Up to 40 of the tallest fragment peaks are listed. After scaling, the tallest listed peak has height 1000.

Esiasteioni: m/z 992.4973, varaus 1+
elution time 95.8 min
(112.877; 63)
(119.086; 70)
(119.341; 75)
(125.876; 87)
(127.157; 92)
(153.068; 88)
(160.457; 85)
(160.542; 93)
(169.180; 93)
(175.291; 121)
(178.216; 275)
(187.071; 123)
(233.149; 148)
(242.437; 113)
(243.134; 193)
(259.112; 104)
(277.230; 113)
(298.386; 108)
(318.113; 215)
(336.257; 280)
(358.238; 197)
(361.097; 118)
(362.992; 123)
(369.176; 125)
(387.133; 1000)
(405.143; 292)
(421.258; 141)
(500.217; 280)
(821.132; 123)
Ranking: {"DAMSILETI": "99%"}
Mass error: +0.4 ppm | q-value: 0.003 | Observed mass: 991.490 Da | Order taken from the database: D1-A2, I5-E7, T8-I9
Peak identities: 187.071 = b(2), 233.149 = y(2), 243.134 = internal LE, 318.113 = b(3), 387.133 = b(4)-18, 405.143 = b(4), 500.217 = b(5)-18

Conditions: The sample was sourced from Homo sapiens. Conditions of this sample: extract: HLA-I bound peptides (immunoprecipitation). No protease was added before measurement. These are HCD spectra acquired on Orbitrap Fusion Lumos.